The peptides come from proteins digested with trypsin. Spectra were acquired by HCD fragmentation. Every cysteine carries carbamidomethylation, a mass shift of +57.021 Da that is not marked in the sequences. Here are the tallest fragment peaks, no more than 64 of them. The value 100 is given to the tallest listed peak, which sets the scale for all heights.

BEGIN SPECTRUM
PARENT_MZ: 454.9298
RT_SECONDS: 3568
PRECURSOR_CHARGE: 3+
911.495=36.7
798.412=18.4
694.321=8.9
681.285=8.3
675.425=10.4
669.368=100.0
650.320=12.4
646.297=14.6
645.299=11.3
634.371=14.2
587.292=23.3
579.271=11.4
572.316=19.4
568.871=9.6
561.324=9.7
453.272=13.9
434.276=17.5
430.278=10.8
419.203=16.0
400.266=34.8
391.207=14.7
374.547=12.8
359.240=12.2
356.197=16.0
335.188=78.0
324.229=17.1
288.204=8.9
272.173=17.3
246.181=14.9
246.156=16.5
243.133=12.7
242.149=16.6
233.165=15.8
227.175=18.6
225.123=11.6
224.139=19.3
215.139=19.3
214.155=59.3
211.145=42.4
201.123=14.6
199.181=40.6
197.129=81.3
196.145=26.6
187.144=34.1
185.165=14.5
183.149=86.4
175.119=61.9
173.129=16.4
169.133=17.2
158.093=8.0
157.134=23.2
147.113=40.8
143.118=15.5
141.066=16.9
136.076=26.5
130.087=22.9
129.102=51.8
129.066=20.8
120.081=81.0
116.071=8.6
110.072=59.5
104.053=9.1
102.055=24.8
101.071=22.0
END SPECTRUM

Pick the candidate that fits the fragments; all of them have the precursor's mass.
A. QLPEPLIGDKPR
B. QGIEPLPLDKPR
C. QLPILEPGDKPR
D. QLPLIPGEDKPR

Candidate C, QLPILEPGDKPR.

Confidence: 0.99
Marked peaks: a1 101.071, imm E 102.055, y1-NH3 158.093, y1 175.119, a2 214.155, b2-H2O 224.139, b2-NH3 225.123, b2 242.149, y2 272.173, internal LPI 324.229, y6^2 335.188, y10^3 374.547, y3 400.266, b4-H2O 434.276, internal PILE 453.272, y10^2 561.324, y5 572.316, y6 669.368, y7 798.412, y8 911.495